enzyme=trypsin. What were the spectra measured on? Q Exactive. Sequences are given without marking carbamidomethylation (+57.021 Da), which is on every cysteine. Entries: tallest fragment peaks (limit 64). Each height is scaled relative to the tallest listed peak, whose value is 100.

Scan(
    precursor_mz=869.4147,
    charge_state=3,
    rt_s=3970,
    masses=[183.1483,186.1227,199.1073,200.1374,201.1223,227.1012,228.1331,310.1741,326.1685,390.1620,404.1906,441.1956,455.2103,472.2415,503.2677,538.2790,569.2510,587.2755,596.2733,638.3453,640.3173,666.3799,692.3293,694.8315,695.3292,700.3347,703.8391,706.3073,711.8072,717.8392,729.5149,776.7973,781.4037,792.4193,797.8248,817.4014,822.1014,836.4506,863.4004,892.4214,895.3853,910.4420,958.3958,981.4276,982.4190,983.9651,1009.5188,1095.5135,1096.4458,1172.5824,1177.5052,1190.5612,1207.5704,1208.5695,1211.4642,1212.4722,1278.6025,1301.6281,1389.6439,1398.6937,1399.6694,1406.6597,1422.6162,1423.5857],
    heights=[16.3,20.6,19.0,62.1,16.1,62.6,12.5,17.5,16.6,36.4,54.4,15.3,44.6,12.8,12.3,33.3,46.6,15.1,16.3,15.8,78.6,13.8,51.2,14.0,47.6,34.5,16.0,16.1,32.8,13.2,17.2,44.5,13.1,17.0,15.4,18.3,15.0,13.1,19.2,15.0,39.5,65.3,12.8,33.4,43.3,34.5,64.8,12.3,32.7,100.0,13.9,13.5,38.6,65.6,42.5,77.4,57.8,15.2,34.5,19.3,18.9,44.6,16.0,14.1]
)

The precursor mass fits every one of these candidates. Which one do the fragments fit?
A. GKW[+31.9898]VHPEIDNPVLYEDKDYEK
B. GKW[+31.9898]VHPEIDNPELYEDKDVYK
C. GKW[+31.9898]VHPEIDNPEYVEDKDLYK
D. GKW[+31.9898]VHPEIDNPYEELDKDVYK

GKW[+31.9898]VHPEIDNPEYVEDKDLYK, choice C. Match counts for b and y ions: 8 for A, 11 for B, 16 for C and 10 for D.

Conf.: 0.85
Assigned peaks: y2 310.1741 | y4 538.2790 | y5 666.3799 | y6 781.4037 | y7 910.4420 | y8 1009.5188 | y9 1172.5824 | y10 1301.6281 | y11 1398.6937 | y16^2+ 983.9651 | b2 186.1227 | b3 404.1906 | b4 503.2677 | b5 640.3173 | b10 1208.5695 | b12^2+ 717.8392 | b10-18 1190.5612 | b10-17^2+ 596.2733 | precursor-18^3+ 863.4004 | internal PEY 390.1620 | internal PEID 455.2103 | internal VEDK 472.2415 | internal PEIDN 569.2510